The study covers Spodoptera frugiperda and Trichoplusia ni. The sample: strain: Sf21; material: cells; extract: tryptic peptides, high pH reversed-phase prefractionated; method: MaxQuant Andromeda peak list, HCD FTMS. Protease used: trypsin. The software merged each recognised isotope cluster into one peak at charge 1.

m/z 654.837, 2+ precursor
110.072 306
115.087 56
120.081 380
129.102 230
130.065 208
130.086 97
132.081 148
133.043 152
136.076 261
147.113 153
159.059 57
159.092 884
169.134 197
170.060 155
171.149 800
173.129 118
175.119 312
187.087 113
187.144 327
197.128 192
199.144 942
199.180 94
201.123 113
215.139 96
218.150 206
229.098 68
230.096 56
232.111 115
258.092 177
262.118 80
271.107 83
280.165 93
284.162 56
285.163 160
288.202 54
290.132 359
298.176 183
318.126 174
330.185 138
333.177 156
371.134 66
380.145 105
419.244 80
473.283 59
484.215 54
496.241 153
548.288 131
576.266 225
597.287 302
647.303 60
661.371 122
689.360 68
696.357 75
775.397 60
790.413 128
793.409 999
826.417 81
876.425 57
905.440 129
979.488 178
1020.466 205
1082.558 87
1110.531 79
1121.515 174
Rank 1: VVMWPVTYDAK, near certain, 99%
Calculated mass: 1307.6584 Da; Matched intensity: 61%; Backbone bonds with an ion: 9 of 10; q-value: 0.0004; Protein: Alpha 1,6-fucosyltransferase (R4L884)
Assignments: 129.102 (y1-H2O), 130.086 (y1-NH3), 136.076 (imm Y), 147.113 (y1), 159.092 (imm W), 169.134 (PV-CO internal), 171.149 (a2), 197.128 (PV internal), 199.144 (b2), 201.123 (y2-NH3), 218.150 (y2), 280.165 (PVT-H2O internal), 290.132 (MW-CO internal), 298.176 (PVT internal), 318.126 (MW internal), 330.185 (b3), 333.177 (y3), 380.145 (TYD internal), 496.241 (y4), 576.266 (PVTYD internal), 597.287 (y5), 647.303 (PVTYDA internal), 696.357 (y6), 775.397 (y7-H2O), 793.409 (y7), 979.488 (y8), 1110.531 (y9)